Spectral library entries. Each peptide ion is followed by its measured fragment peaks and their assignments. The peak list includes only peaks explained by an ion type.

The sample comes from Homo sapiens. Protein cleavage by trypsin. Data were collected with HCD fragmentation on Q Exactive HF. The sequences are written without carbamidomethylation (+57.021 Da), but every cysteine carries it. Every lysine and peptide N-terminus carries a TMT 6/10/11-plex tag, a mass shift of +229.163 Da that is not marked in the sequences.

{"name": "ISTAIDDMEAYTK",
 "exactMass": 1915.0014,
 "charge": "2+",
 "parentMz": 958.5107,
 "mz_values": [136.076, 230.170, 315.259, 343.254, 376.276, 430.286, 477.323, 503.339, 531.334, 574.376, 602.371, 640.386, 711.423, 830.480, 945.508],
 "intensity_values": [13, 100, 12, 12, 25, 11, 11, 4, 7, 6, 13, 5, 9, 6, 11],
 "ann": ["immonium Y", "intact tag", "a1", "b1", "y1", "b2", "y2", "a3", "b3", "a4", "b4", "y3", "y4", "b6", "b7"]}
Chance of being right: 0.99

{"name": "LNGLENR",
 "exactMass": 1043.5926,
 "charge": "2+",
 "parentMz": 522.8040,
 "mz_values": [112.087, 158.092, 172.071, 175.119, 230.170, 272.135, 285.155, 289.162, 315.259, 343.254, 429.302, 457.297, 486.323, 514.291, 514.319, 588.310, 599.408, 627.403, 685.325, 702.352, 728.450, 756.445, 870.487],
 "intensity_values": [12, 18, 6, 57, 100, 34, 13, 65, 12, 20, 4, 21, 7, 9, 63, 10, 37, 39, 13, 19, 13, 25, 4],
 "ann": ["immonium R-NH3", "y1-NH3", "int NG", "y1", "intact tag", "y2-NH3", "int NGL", "y2", "a1", "b1", "a2", "b2", "a3", "prec-NH3++", "b3", "y5", "a4", "b4", "y6-NH3", "y6", "a5", "b5", "b6"]}
Chance of being right: 0.99

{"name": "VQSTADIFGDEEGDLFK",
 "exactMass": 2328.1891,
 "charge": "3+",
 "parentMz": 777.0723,
 "mz_values": [120.081, 145.061, 173.056, 177.102, 187.071, 205.097, 217.082, 230.170, 241.082, 245.077, 259.092, 284.088, 288.119, 301.243, 302.098, 320.124, 329.238, 374.120, 376.275, 449.166, 457.297, 516.334, 523.344, 526.318, 544.329, 617.382, 627.365, 636.428, 645.377, 688.419, 716.414, 751.455, 808.476, 813.430, 831.441, 916.531, 937.520, 944.525, 1091.593, 1148.615, 1263.643],
 "intensity_values": [40, 2, 7, 2, 2, 3, 3, 28, 7, 6, 5, 4, 2, 5, 6, 7, 11, 2, 42, 2, 11, 2, 43, 3, 7, 3, 4, 18, 9, 2, 8, 5, 15, 2, 100, 3, 4, 22, 5, 2, 2],
 "ann": ["immonium F", "int GD-CO", "int GD", "int FG-CO", "int AD", "int FG", "int DE-CO", "intact tag", "int EE-H2O", "int DE", "int EE", "int GDE-H2O", "int TAD", "a1", "int GDE", "int FGD", "b1", "int DEE", "y1", "int FGDE", "b2", "a3", "y2", "b3-H2O", "b3", "a4", "b4-H2O", "y3", "b4", "a5", "b5", "y4", "y5", "b6-H2O", "b6", "a7", "y6", "b7", "b8", "b9", "b10"]}
Chance of being right: 0.99

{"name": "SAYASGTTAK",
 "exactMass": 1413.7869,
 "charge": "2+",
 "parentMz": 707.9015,
 "mz_values": [136.076, 230.170, 289.207, 317.202, 360.244, 370.229, 376.276, 388.239, 447.313, 523.308, 548.361, 551.303, 594.345, 622.340, 649.407, 691.361, 698.895, 748.383, 766.393, 775.450, 793.461, 839.445, 846.487, 864.498, 867.440, 940.492, 950.479, 968.490, 1011.529, 1021.514, 1027.560, 1039.525, 1098.600],
 "intensity_values": [5, 100, 16, 37, 21, 4, 34, 42, 20, 19, 13, 46, 6, 27, 9, 3, 4, 3, 11, 3, 24, 7, 2, 19, 10, 3, 5, 7, 2, 4, 9, 5, 7],
 "ann": ["immonium Y", "intact tag", "a1", "b1", "a2", "b2-H2O", "y1", "b2", "y2", "a3", "y3", "b3", "a4", "b4", "y4", "b5-H2O", "prec-H2O++", "b6-H2O", "b6", "y6-H2O", "y6", "a7", "y7-H2O", "y7", "b7", "a8", "b8-H2O", "b8", "a9", "b9-H2O", "y8", "b9", "y9"]}
Chance of being right: 0.99

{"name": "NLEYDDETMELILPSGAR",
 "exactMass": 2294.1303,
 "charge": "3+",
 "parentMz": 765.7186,
 "mz_values": [136.076, 157.097, 158.092, 175.119, 185.092, 205.101, 230.170, 233.096, 242.114, 243.134, 245.077, 261.090, 286.151, 313.151, 344.213, 457.297, 470.236, 487.262, 586.340, 600.347, 713.430, 749.403, 826.514, 864.430, 955.557, 979.457, 1108.500, 1191.537, 1209.548],
 "intensity_values": [37, 11, 14, 35, 11, 13, 43, 10, 10, 11, 11, 19, 9, 13, 22, 27, 34, 100, 76, 57, 59, 28, 29, 52, 22, 65, 42, 33, 25],
 "ann": ["immonium Y", "int PS-CO", "y1-NH3", "y1", "int PS", "int TM-CO", "intact tag", "int TM", "int PSG", "int LE", "int DE", "int ME", "y3-NH3", "int PSGA", "b1", "b2", "y5-NH3", "y5", "b3", "y6", "y7", "b4", "y8", "b5", "y9", "b6", "b7", "b8-H2O", "b8"]}
Chance of being right: 0.99